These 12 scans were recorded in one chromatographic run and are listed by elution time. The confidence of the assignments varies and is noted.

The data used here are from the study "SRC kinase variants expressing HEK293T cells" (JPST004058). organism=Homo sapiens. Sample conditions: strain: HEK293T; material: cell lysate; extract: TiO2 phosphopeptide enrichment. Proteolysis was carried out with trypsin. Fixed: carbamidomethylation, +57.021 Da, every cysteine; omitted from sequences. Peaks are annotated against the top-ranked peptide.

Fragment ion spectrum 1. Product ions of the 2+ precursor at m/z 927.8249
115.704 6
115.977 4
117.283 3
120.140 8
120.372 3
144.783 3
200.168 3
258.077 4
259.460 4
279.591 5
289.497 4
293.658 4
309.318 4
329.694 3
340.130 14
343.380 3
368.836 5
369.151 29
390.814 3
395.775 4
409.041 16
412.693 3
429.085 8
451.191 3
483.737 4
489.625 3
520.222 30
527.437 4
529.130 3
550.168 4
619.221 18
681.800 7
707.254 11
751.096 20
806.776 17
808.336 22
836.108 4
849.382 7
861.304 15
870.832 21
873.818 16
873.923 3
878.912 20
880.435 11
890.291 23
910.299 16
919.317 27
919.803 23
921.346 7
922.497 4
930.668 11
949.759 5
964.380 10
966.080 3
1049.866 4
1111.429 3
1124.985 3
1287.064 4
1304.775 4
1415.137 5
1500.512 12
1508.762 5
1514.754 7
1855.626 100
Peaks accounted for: 340.130 b4-NH3, 520.222 b5, 619.221 y5, 806.776 y16++, 808.336 b9, 919.317 parent-NH3++, 964.380 b11-H3PO4
Peptide: NQGGYGGSSSS[+79.9663]SSY[+79.9663]GSGR 0.10; NQGGYGGSSS[+79.9663]SSSY[+79.9663]GSGR 0.10; NQGGYGGSSSSSS[+79.9663]Y[+79.9663]GSGR 0.10; NQGGYGGS[+79.9663]SSSSSYGS[+79.9663]GR 0.05; other 0.65

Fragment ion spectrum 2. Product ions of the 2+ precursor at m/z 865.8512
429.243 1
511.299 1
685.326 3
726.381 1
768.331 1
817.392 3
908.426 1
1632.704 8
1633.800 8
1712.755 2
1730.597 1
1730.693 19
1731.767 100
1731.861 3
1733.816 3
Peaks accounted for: 511.299 y4, 1730.693 parent
Peptide: RGLNS[+79.9663]QSS[+79.9663]DDHLNK 0.20; RGLNS[+79.9663]QS[+79.9663]SDDHLNK 0.20; RGLNSQS[+79.9663]S[+79.9663]DDHLNK 0.15; other 0.45

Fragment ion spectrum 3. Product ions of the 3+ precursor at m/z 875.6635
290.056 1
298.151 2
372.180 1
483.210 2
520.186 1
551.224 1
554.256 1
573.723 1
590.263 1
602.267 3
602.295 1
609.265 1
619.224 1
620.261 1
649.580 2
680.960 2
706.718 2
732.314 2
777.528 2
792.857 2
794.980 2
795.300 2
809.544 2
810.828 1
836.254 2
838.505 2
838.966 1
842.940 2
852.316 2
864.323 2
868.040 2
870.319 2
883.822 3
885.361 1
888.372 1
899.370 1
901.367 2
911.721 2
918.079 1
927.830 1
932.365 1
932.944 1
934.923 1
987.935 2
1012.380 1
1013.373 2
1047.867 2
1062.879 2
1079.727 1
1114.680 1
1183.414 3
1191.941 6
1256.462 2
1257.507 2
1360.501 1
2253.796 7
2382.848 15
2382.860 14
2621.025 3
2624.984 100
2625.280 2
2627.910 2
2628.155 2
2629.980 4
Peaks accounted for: 372.180 b3, 483.210 b4-H2O, 602.267 b5, 1012.380 y15++, 1062.879 y16++, 1183.414 y18-NH3++, 1191.941 y18++, 1256.462 y19++, 2253.796 y17, 2382.848 y18, 2624.984 parent
Peptide: LEEETEEDEEEKEQDEDEY[+79.9663]K 0.90
Modified residues: phosphorylation on Y19 | Chemical formula: C103H154N23O55P | Error: -0.4 ppm | Cleavages seen: 5 of 19 | Protein: G patch domain-containing protein 11 (GPATCH11, Q8N954)

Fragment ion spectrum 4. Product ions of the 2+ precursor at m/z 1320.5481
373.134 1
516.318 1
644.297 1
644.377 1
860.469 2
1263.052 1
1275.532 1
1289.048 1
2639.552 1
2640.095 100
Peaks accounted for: 516.318 y4, 644.377 y5, 2640.095 parent
Peptide: M[+15.9949]AEESSSSSSSSS[+79.9663]PTAATSQQQQLK 0.20; M[+15.9949]AEESSSSSSSSSPTAATS[+79.9663]QQQQLK 0.05; M[+15.9949]AEESSSSSSSS[+79.9663]SPTAATSQQQQLK 0.05; other 0.70

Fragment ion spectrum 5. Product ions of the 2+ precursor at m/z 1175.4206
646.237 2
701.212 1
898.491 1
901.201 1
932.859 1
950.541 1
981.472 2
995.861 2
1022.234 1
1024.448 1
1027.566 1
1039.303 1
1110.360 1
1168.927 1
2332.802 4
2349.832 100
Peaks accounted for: 646.237 y6, 995.861 y21++, 2349.832 parent
Peptide: NMGGPYGGGNY[+79.9663]GPGGSGGSGGY[+79.9663]GGR 0.15; NMGGPYGGGNYGPGGS[+79.9663]GGSGGY[+79.9663]GGR 0.10; NMGGPY[+79.9663]GGGNYGPGGSGGSGGY[+79.9663]GGR 0.10; NMGGPYGGGNYGPGGSGGS[+79.9663]GGY[+79.9663]GGR 0.10; other 0.55

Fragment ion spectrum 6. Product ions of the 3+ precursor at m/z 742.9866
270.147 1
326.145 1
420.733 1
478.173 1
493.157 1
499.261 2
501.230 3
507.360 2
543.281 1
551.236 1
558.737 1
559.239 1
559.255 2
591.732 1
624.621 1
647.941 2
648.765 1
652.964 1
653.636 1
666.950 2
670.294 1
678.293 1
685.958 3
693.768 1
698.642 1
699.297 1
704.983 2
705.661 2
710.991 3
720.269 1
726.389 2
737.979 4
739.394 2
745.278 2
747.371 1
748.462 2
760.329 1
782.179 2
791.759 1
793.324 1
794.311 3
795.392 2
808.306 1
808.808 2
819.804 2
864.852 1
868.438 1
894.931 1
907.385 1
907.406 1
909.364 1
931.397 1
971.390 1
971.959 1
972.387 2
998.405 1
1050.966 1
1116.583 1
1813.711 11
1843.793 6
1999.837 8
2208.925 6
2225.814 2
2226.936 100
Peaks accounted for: 499.261 y4, 501.230 y8++, 558.737 y9++, 559.239 y9++ 13C, 647.941 y15+++, 666.950 y16+++, 693.768 b11++, 726.389 y6, 739.394 b7, 794.311 y12++, 808.306 b13++, 808.808 b13++ 13C, 864.852 b14++, 868.438 b8, 971.390 y15++, 1813.711 y14, 2226.936 parent
Peptide: DIGKPEVEY[+79.9663]DCDNLQHSK 0.90
Modified residues: phosphorylation on Y9 | Chemical formula: C90H140N25O37PS | Error: +3.6 ppm | Cleavages seen: 12 of 17 | Protein: E3 ubiquitin-protein ligase TRIM33 (TRIM33, Q9UPN9)

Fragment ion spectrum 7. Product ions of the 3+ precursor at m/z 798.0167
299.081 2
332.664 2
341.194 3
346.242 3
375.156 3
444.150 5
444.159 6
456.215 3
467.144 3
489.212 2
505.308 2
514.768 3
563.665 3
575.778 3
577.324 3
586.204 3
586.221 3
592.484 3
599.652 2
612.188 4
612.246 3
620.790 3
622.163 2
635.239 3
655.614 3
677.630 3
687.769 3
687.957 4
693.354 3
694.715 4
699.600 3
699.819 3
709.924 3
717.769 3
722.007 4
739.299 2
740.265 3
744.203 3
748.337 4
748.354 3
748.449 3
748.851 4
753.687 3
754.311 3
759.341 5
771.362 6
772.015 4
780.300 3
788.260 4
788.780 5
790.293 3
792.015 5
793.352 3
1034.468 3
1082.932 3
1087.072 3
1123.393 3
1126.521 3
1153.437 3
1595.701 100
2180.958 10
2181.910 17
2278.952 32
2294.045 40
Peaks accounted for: 332.664 y5-H2O++, 514.768 y9-H3PO4++, 748.851 y12++, 792.015 parent-H2O+++, 793.352 y6-H2O, 1082.932 y18-NH3++, 1126.521 y9, 1153.437 b10, 2180.958 y19-H3PO4, 2181.910 y18, 2278.952 y19
Peptide: IPS[+79.9663]TENSSQEISVEERT[+79.9663]PTK 0.20; IPST[+79.9663]ENSSQEISVEERT[+79.9663]PTK 0.10; IPSTENSS[+79.9663]QEISVEERT[+79.9663]PTK 0.10; IPSTENS[+79.9663]SQEISVEERT[+79.9663]PTK 0.10; other 0.50

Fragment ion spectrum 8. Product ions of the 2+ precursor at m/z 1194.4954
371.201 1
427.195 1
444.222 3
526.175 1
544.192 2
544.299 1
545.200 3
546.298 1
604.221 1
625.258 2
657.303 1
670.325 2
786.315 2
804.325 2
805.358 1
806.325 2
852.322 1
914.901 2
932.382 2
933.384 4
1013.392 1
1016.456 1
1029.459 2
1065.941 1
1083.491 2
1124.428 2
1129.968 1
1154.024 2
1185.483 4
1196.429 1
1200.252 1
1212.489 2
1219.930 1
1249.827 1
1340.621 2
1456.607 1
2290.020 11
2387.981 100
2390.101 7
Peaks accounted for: 427.195 y4-NH3, 444.222 y4, 544.192 b5-H2O, 786.315 b7-H2O, 804.325 b7, 932.382 b8, 1013.392 y9, 1016.456 y19-H3PO4++, 1124.428 y10-NH3, 1129.968 y20++, 1185.483 parent-H2O++, 1212.489 y11, 1456.607 y13, 2387.981 parent
Peptide: EESSELEQPFAQDTS[+79.9663]SVGPDR 0.45; EESSELEQPFAQDTSS[+79.9663]VGPDR 0.25; EESSELEQPFAQDT[+79.9663]SSVGPDR 0.15

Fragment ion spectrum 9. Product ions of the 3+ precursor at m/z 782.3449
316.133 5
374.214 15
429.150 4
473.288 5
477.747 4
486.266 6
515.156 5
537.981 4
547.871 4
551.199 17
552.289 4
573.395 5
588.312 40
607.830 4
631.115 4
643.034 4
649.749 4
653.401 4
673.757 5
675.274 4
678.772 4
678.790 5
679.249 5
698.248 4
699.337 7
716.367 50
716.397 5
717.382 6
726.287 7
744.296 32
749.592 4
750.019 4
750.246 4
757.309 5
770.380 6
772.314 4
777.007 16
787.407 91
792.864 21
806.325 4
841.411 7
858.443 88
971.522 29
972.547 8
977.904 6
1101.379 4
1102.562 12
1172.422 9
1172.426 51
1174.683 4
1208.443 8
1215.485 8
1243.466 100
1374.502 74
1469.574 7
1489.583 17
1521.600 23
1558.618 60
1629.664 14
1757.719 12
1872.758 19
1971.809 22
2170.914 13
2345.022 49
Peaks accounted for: 374.214 y3, 473.288 y4, 477.747 y9-NH3++, 486.266 y9++, 515.156 int. SSPY[+79.9663], 551.199 b9++, 588.312 y5, 679.249 b12-NH3++, 699.337 y6-NH3, 716.367 y6, 744.296 b13++, 770.380 y7-NH3, 787.407 y7, 792.864 y14++, 806.325 b15-H2O++, 841.411 y8-NH3, 858.443 y8, 971.522 y9, 977.904 b18-NH3++, 1101.379 b9, 1102.562 y10, 1172.426 b10, 1243.466 b11, 1374.502 b12, 1469.574 b13-H2O, 1558.618 b14, 1629.664 b15, 1757.719 b16, 1872.758 b17, 1971.809 b18, 2170.914 b20, 2345.022 parent
Peptide: ADRDESSPY[+79.9663]AAMLAAQDVAQR 0.99
Modified residues: phosphorylation on Y9 | Chemical formula: C93H150N29O38PS | Error: -1.1 ppm | Cleavages seen: 12 of 20 | Protein: Small ribosomal subunit protein uS11 (RPS14, P62263)

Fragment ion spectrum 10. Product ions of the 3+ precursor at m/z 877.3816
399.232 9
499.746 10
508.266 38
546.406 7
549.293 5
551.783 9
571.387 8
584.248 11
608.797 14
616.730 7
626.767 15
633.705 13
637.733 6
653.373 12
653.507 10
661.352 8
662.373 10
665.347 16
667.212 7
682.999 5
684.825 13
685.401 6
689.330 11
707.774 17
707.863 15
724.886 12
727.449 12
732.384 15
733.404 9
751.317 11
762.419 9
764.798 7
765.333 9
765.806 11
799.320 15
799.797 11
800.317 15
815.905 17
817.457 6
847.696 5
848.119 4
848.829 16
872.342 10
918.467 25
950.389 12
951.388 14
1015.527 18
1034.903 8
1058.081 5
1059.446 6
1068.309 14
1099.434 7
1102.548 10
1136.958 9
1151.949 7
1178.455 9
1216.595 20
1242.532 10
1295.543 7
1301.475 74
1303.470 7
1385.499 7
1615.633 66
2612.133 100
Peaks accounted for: 399.232 b3, 499.746 y9-NH3++, 508.266 y9++, 551.783 y10++, 584.248 int. PWADN, 608.797 y11++, 661.352 y6, 665.347 y12++, 707.774 b11++, 732.384 y7, 764.798 b12++, 799.320 b13-H2O++, 799.797 b13-NH3++, 918.467 y8, 1015.527 y9, 1102.548 y10, 1216.595 y11, 1242.532 b21++, 1301.475 b10, 1615.633 b13
Peptide: RLEENDDDAY[+79.9663]LNSPWADNTALK 0.90
Modified residues: phosphorylation on Y10 | Chemical formula: C109H165N30O44P | Error: -3.9 ppm | Cleavages seen: 9 of 21 | Protein: Cilia- and flagella-associated protein 298 (CFAP298, P57076)

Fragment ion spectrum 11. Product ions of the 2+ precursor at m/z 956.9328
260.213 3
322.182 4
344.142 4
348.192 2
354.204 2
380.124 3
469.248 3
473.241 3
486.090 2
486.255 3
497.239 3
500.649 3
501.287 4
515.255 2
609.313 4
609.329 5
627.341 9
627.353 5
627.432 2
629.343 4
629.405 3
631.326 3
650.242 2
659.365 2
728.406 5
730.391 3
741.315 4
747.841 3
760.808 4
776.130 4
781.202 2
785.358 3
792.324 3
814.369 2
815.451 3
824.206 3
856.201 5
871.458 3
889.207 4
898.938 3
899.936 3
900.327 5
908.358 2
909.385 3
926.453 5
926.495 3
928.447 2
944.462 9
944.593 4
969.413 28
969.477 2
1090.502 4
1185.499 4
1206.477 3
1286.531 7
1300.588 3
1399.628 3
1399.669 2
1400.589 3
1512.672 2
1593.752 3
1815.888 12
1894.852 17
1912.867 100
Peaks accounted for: 344.142 b3, 609.329 b6-H2O, 627.341 b6, 741.315 y7, 747.841 y14-H2O++, 785.358 y15++, 926.453 b9-H2O, 944.462 b9, 969.413 y9, 1185.499 y11, 1286.531 y12, 1399.628 y13, 1512.672 y14, 1912.867 parent
Peptide: EVDGLLTSEPMGS[+79.9663]PVSSK 0.55; EVDGLLTSEPMGSPVSS[+79.9663]K 0.15; EVDGLLTSEPMGSPVS[+79.9663]SK 0.15
Protein: Ataxin-2-like protein (ATXN2L, Q8WWM7)

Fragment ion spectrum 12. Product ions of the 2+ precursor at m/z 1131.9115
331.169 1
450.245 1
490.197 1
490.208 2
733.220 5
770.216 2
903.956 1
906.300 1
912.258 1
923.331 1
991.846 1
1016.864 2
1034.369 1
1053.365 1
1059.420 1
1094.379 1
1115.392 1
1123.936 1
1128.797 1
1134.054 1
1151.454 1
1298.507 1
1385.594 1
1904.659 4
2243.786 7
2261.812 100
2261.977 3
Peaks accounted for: none made
Peptide: none found